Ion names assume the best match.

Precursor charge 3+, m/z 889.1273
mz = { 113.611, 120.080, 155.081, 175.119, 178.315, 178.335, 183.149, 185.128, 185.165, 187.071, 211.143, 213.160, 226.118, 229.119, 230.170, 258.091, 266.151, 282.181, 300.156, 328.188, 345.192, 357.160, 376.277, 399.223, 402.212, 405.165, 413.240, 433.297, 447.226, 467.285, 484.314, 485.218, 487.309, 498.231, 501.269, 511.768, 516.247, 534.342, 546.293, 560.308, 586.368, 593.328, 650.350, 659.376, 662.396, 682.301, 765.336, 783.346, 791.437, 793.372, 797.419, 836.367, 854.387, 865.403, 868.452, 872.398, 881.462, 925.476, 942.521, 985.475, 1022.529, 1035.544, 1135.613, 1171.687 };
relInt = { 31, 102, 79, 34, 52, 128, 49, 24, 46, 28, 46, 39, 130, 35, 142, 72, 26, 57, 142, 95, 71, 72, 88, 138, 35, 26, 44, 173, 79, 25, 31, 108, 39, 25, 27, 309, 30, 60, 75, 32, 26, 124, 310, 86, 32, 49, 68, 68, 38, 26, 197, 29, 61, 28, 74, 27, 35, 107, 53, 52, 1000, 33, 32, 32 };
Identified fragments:
376.277 → y1 +K[TMT6plex]
433.297 → y2 +G
593.328 → y3 +C[Carbamidomethyl]
650.350 → y4 +G
797.419 → y5 +F
868.452 → y6 +A
925.476 → y7 +G
1022.529 → y8 +P
511.768 → y8++
1135.613 → y9 +I
213.160 → b2 +VL
328.188 → b3 +D
399.223 → b4 +A
659.376 → b6 +LF
185.165 → a2
155.081 → int PG
183.149 → int IP-CO
185.128 → int AL
187.071 → int DA
211.143 → int IP
226.118 → int PGA
229.119 → int LD
258.091 → int PC[Carbamidomethyl]
282.181 → int AIP
300.156 → int LDA
357.160 → int PC[Carbamidomethyl]V
413.240 → int LDAL
447.226 → int DALF
485.218 → int PC[Carbamidomethyl]VQ
120.080 → immonium F
230.170 → cleaved tag
Rank 1: VLDALFPC[Carbamidomethyl]VQGGTTAIPGAFGC[Carbamidomethyl]GK[TMT6plex] (prob. 0.98)
Chemical formula: C116[13C]4H190N29[15N]O34S2; Monoisotopic mass: 2664.3607 Da; Error: -0.2 ppm; Explained intensity: 74%; From protein: V-type proton ATPase catalytic subunit A (ATP6V1A, P38606); Location: 233-256; Neutral mass: 2664.360 Da; Stretches of unproven order: V1-L2, L5-F6, P7-A15

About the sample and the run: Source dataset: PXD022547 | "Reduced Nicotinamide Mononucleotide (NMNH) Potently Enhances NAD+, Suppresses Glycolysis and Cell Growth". Source organism: Homo sapiens. Conditions of this sample: material: cultured cells. Peptides were generated by digestion with trypsin. Acquisition details: instrument Orbitrap Fusion Lumos, fragmentation HCD.